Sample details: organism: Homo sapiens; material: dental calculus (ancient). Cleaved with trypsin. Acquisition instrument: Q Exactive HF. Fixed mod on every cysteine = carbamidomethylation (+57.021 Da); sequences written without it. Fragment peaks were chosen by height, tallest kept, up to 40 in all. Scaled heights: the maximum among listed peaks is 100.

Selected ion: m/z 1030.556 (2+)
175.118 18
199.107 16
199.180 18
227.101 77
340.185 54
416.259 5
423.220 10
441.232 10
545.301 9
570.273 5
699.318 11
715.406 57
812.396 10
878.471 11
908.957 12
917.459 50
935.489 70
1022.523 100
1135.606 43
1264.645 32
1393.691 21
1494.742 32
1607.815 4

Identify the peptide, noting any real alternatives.
ILPELTEELSGYGLEQLR (prob. 0.90)

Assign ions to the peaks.
* 175.118 = y(1)
* 199.107 = internal-PE-CO
* 199.180 = a(2)
* 227.101 = internal-PE
* 340.185 = internal-LPE
* 416.259 = y(3)
* 441.232 = internal-PELT
* 545.301 = y(4)
* 570.273 = internal-PELTE
* 699.318 = internal-PELTEE
* 715.406 = y(6)
* 878.471 = y(7)
* 908.957 = y(16)-NH3++
* 917.459 = y(16)++
* 935.489 = y(8)
* 1022.523 = y(9)
* 1135.606 = y(10)
* 1264.645 = y(11)
* 1393.691 = y(12)
* 1494.742 = y(13)
* 1607.815 = y(14)

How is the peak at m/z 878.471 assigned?
mz=878.471; ion=y(7); description=the last 7 residues (YGLEQLR), charge 1+

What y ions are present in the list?
y1, y3, y4, y6, y7, y8, y9, y10, y11, y12, y13, y14 and y16.

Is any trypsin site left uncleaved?
No site was missed.